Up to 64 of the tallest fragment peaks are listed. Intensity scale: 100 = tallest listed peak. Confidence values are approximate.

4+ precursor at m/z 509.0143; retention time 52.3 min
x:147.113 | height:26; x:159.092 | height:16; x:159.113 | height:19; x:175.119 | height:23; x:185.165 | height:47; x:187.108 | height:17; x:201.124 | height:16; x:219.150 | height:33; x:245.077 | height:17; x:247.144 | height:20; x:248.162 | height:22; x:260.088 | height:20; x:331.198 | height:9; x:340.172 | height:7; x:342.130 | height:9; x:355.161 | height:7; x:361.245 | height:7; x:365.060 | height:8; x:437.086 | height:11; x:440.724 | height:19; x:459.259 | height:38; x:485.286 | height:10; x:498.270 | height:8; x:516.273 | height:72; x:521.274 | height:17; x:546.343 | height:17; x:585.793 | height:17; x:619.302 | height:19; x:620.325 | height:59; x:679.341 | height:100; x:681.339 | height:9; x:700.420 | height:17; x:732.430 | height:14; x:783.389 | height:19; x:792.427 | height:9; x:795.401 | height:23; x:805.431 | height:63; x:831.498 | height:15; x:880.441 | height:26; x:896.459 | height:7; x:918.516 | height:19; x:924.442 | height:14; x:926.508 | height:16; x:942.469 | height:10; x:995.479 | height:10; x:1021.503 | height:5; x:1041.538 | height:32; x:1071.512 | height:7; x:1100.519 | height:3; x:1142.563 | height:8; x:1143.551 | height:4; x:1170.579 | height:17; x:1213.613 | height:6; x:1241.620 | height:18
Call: VFLRPSPEDEAIYGPNTK
ID confidence: 0.99
Modifications: none
Formula: C92H141N23O29
Calculated monoisotopic mass: 2032.0266 Da
Share of listed intensity explained: 46%
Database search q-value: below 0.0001
Protein's organism: Mus musculus
Precursor neutral mass: 2032.028 Da
Order not shown by the fragments: V1-F2, L3-S6, P7-E8, P15-N16
Peak annotations:
679.341  y6
516.273  y5
459.259  y4
219.150  a2
1041.538  b9
147.113  y1
248.162  y2
247.144  b2
1241.620  b11
1170.579  b10
521.274  b9²⁺
585.793  b10²⁺
245.077  internal-ED
700.420  b6
926.508  b8
342.130  internal-PED
792.427  y7
498.270  y5-H2O
340.172  y6²⁺
Probable second peptide in the scan: DGSLASNPYSGDLTK (3+, m/z 508.91): b3 260.088, y3 361.245, y6 620.325, y7 783.389, y8 880.441

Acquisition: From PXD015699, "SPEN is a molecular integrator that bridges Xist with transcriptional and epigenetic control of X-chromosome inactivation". Source organism: Mus musculus. Sample conditions: material: nuclear extract; extract: GFP-trap immunoprecipitate. Enzymatic digestion was performed using trypsin. These are HCD spectra acquired on Q Exactive HF-X.